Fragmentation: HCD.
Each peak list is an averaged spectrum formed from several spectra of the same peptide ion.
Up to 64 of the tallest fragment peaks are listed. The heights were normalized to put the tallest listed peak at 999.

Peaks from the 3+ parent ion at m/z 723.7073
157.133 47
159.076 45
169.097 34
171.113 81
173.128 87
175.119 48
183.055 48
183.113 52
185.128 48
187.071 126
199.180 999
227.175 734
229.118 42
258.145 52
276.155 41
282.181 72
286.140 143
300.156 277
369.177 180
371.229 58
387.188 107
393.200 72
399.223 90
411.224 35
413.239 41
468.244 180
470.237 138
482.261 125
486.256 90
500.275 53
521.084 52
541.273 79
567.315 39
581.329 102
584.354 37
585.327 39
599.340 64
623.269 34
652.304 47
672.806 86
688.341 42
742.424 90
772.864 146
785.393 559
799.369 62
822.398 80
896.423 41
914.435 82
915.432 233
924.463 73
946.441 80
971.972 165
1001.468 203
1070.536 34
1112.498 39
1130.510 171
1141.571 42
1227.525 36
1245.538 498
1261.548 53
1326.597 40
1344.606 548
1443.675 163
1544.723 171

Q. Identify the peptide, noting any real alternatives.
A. ILIGEVTVVDESEPFAH(+57.02)EK
Assignment confidence: 0.99

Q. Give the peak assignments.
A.
276.16 → y2+
470.24 → y3+
541.27 → y4+
688.34 → y5+
785.39 → y6+
393.20 → y6++
914.44 → y7+
1001.47 → y8+
1130.51 → y9+
1245.54 → y10+
623.27 → y10++
1344.61 → y11+
672.81 → y11++
1443.68 → y12+
1544.72 → y13+
772.86 → y13++
822.40 → y14++
915.43 → y16++
971.97 → y17++
227.18 → b2+
258.15 → y2-H2O+
896.42 → y7-H2O+
1112.50 → y9-H2O+
1227.53 → y10-H2O+
1326.60 → y11-H2O+
199.18 → a2+
159.08 → int. GE-CO
171.11 → int. IG
187.07 → int. GE
229.12 → int. EV
286.14 → int. GEV
300.16 → int. IGE
387.19 → int. GEVT
399.22 → int. IGEV
413.24 → int. LIGE

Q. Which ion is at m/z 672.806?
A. m/z 672.806 is y11++: the last 11 residues (VDESEPFAHEK), charge 2+.

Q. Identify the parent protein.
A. Bifunctional aldehyde-alcohol dehydrogenase AdhE (adhE, P0A9Q7), residues 318 to 336.